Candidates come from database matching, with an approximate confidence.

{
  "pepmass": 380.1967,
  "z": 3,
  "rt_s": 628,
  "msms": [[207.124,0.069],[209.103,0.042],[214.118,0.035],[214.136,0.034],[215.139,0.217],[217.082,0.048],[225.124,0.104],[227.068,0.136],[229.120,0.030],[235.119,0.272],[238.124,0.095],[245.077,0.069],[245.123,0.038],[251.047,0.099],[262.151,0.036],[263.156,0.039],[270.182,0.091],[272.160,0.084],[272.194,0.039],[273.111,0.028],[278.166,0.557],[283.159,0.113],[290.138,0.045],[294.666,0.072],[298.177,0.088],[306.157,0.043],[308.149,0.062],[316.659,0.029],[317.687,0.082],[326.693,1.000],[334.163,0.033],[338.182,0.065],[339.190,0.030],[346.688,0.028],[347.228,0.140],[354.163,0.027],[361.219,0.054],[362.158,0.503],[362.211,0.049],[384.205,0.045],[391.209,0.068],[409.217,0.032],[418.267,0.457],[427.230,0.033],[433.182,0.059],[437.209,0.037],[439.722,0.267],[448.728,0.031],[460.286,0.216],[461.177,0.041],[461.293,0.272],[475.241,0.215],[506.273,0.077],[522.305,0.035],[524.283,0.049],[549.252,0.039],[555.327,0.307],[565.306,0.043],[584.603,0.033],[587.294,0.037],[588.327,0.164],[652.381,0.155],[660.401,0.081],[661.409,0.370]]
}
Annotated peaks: 347.23 (y2 +K[Lactyl]K), 418.27 (y3 +A), 555.33 (y4 +H), 278.17 (y4++), 652.38 (y5 +P), 326.69 (y5++), 384.21 (y6++ +D), 448.73 (y7++ +E), 439.72 (y7-H2O++), 225.12 (b2-H2O), 354.16 (b3-H2O), 215.14 (a2), 207.12 (internal PH-CO), 209.10 (internal HA), 217.08 (internal ED-CO), 227.07 (internal ED-H2O), 235.12 (internal PH), 245.08 (internal ED), 272.16 (internal AK[Lactyl]), 306.16 (internal PHA), 409.22 (internal HAK[Lactyl]), 506.27 (internal PHAK[Lactyl])
Top hit: ELEDPHAK[Lactyl]K
Confidence: 0.70
Close rivals: ELEDPHAKK[Lactyl] (0.20)
The doubt is over which residue is modified.
Protein match: Pre-mRNA-splicing factor ATP-dependent RNA helicase DHX16 (DHX16, O60231)
Position in protein: 1020-1028
Precursor neutral mass: 1137.568 Da

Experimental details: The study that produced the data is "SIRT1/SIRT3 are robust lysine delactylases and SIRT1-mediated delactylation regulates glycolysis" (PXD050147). Organism: Homo sapiens. Experimental condition: strain: HepG2; material: cells; health: hepatoblastoma; genotype: SIRT1 knockout; extract: lysine lactylation peptide enrichment (pan anti-Kla). Proteins were digested with trypsin. Acquired on Q Exactive HF with HCD.